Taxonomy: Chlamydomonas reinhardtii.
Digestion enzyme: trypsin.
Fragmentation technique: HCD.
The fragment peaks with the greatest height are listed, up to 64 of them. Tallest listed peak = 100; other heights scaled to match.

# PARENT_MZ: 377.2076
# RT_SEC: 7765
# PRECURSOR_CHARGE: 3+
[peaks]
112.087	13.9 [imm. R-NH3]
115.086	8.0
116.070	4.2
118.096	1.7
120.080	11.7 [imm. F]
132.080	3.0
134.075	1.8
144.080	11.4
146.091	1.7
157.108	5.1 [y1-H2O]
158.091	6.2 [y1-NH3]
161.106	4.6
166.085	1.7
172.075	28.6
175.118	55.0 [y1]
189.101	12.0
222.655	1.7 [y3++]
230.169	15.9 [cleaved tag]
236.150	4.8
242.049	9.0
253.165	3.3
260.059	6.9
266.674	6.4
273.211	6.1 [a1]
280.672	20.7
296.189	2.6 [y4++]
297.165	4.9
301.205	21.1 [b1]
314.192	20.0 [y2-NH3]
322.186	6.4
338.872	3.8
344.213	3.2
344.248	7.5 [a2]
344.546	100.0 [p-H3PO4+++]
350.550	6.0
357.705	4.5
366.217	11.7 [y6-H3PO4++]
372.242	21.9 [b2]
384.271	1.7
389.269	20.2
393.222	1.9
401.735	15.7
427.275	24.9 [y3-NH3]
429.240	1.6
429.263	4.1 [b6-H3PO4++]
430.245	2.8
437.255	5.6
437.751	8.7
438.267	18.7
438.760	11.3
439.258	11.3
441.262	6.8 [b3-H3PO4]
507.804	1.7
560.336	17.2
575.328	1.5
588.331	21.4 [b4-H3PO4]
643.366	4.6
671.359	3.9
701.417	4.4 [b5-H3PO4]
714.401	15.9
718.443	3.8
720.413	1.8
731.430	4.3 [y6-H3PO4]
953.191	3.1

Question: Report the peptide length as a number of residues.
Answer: Residues: 7.

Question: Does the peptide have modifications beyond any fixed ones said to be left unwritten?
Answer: Yes, modified as follows: a TMT 6/10/11-plex tag on the N-terminus and phosphorylation on S3.

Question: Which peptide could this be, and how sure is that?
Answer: [+229.1629]-AAS[+79.9663]FLRR
Chance of being right: 99%

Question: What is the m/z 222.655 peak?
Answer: m/z 222.655 is identified as y3++, representing the last 3 residues (LRR), charge 2+.

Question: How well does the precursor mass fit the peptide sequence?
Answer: m/z (calc) = 377.2075; error = +0.2 ppm.

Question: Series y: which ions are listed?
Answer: y1, y3 and y4.